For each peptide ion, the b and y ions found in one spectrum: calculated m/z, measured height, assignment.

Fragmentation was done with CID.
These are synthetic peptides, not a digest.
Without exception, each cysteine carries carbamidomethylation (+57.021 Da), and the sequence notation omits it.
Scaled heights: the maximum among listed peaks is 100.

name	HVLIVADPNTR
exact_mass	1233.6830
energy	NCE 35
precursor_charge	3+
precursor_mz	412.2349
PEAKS
119.071 <1%> = b2++
138.587 <1%> = y2++
175.119 <1%> = y1
195.608 <1%> = y3++
232.155 <1%> = b4++
237.135 <1%> = b2
244.135 <72%> = y4++
276.167 <1%> = y2
281.689 <21%> = b5++
301.648 <38%> = y5++
317.208 <64%> = b6++
337.167 <36%> = y6++
350.219 <2%> = b3
374.721 <60%> = b7++
386.701 <9%> = y7++
390.210 <8%> = y3
423.248 <3%> = b8++
443.243 <1%> = y8++
463.303 <39%> = b4
487.262 <100%> = y4
499.785 <1%> = y9++
530.793 <4%> = b10++
549.319 <1%> = y10++
562.371 <73%> = b5
602.289 <39%> = y5
633.408 <17%> = b6
673.326 <23%> = y6
748.435 <27%> = b7
772.395 <1%> = y7
END

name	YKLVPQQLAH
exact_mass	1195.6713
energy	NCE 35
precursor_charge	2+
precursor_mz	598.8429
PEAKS
227.114 <1%> = y2
292.166 <16%> = b2
301.189 <1%> = b5++
340.198 <3%> = y3
347.188 <1%> = y6++
365.218 <1%> = b6++
405.250 <10%> = b3
429.248 <1%> = b7++
453.264 <1%> = y8++
468.257 <2%> = y4
504.318 <52%> = b4
517.311 <4%> = y9++
521.308 <2%> = b9++
601.371 <1%> = b5
693.368 <100%> = y6
729.429 <2%> = b6
792.436 <18%> = y7
857.488 <1%> = b7
905.520 <31%> = y8
970.572 <2%> = b8
1033.615 <1%> = y9
1041.609 <12%> = b9
END

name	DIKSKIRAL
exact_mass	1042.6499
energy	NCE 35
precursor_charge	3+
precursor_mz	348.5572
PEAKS
132.102 <1%> = y1
180.124 <1%> = y3++
203.139 <2%> = y2
229.118 <8%> = b2
236.666 <11%> = y4++
286.674 <2%> = b5++
300.713 <2%> = y5++
344.229 <3%> = y6++
357.213 <1%> = b3
359.240 <11%> = y3
408.277 <100%> = y7++
421.266 <1%> = b7++
444.245 <1%> = b4
456.785 <7%> = b8++
464.819 <9%> = y8++
472.324 <16%> = y4
572.340 <4%> = b5
600.419 <2%> = y5
685.424 <1%> = b6
687.451 <4%> = y6
815.546 <1%> = y7
END

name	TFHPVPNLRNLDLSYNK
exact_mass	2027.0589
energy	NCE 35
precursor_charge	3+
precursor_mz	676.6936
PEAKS
242.121 <1%> = b4++
249.123 <1%> = b2
256.129 <1%> = y4++
261.156 <1%> = y2
291.655 <1%> = b5++
340.182 <1%> = b6++
370.185 <1%> = y6++
386.182 <11%> = b3
397.203 <1%> = b7++
424.219 <1%> = y3
453.745 <1%> = b8++
483.235 <1%> = b4
511.251 <1%> = y4
582.303 <2%> = b5
588.817 <1%> = b10++
618.341 <4%> = y10++
624.335 <6%> = y5
645.359 <3%> = b11++
702.873 <5%> = b12++
723.889 <8%> = y12++
739.362 <1%> = y6
759.415 <2%> = b13++
773.423 <2%> = y13++
793.399 <1%> = b7
802.931 <3%> = b14++
821.949 <100%> = y14++
852.446 <1%> = y7
884.462 <2%> = b15++
890.479 <9%> = y15++
906.483 <1%> = b8
941.484 <4%> = b16++
964.013 <1%> = y16++
966.489 <1%> = y8
1062.584 <1%> = b9
1122.590 <1%> = y9
1235.674 <1%> = y10
1349.717 <1%> = y11
1446.770 <1%> = y12
1545.838 <1%> = y13
1767.918 <1%> = b15
END

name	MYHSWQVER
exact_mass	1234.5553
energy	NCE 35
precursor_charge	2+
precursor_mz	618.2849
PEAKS
175.119 <1%> = y1
260.105 <1%> = b4++
266.148 <1%> = y4++
295.111 <1%> = b2
304.162 <2%> = y2
353.144 <1%> = b5++
359.188 <2%> = y5++
402.704 <1%> = y6++
403.230 <5%> = y3
417.174 <1%> = b6++
432.170 <21%> = b3
471.233 <100%> = y7++
519.202 <7%> = b4
531.229 <11%> = b8++
531.289 <11%> = y4
552.765 <13%> = y8++
705.281 <2%> = b5
717.368 <19%> = y5
804.400 <54%> = y6
833.340 <3%> = b6
932.408 <3%> = b7
941.459 <15%> = y7
1061.451 <4%> = b8
1104.522 <2%> = y8
END

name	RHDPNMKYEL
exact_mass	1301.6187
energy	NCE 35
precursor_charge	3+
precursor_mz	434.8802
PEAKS
132.102 <20%> = y1
147.587 <4%> = b2++
205.101 <47%> = b3++
261.145 <9%> = y2
294.167 <13%> = b2
310.649 <27%> = b5++
342.175 <6%> = y5++
376.169 <16%> = b6++
399.197 <5%> = y6++
409.194 <91%> = b3
424.208 <5%> = y3
440.216 <5%> = b7++
447.723 <100%> = y7++
505.237 <9%> = y8++
506.247 <4%> = b4
521.748 <12%> = b8++
552.303 <18%> = y4
586.269 <77%> = b9++
620.290 <6%> = b5
683.343 <18%> = y5
751.330 <5%> = b6
797.386 <3%> = y6
879.425 <2%> = b7
894.439 <17%> = y7
1009.466 <1%> = y8
END

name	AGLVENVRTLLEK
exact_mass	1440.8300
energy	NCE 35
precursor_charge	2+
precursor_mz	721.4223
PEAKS
242.150 <16%> = b3
276.155 <18%> = y2
341.218 <7%> = b4
380.240 <1%> = y6++
389.239 <23%> = y3
420.240 <1%> = b8++
429.774 <1%> = y7++
470.261 <8%> = b5
470.764 <8%> = b9++
486.795 <8%> = y8++
502.324 <7%> = y4
527.306 <6%> = b10++
551.317 <12%> = y9++
583.848 <7%> = b11++
584.304 <6%> = b6
600.851 <58%> = y10++
603.371 <19%> = y5
648.370 <7%> = b12++
657.393 <31%> = y11++
683.372 <8%> = b7
685.904 <16%> = y12++
759.472 <45%> = y6
839.473 <28%> = b8
858.541 <23%> = y7
940.521 <15%> = b9
972.584 <61%> = y8
1053.605 <62%> = b10
1101.626 <77%> = y9
1166.689 <100%> = b11
1200.695 <18%> = y10
1295.732 <78%> = b12
1313.779 <17%> = y11
1370.800 <1%> = y12
END

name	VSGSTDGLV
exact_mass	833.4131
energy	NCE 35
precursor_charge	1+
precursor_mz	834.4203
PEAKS
244.129 <1%> = b3
288.192 <1%> = y3
331.161 <3%> = b4
403.219 <12%> = y4
432.209 <8%> = b5
504.266 <36%> = y5
547.236 <17%> = b6
591.298 <9%> = y6
604.257 <20%> = b7
648.320 <26%> = y7
717.341 <100%> = b8
735.352 <15%> = y8
END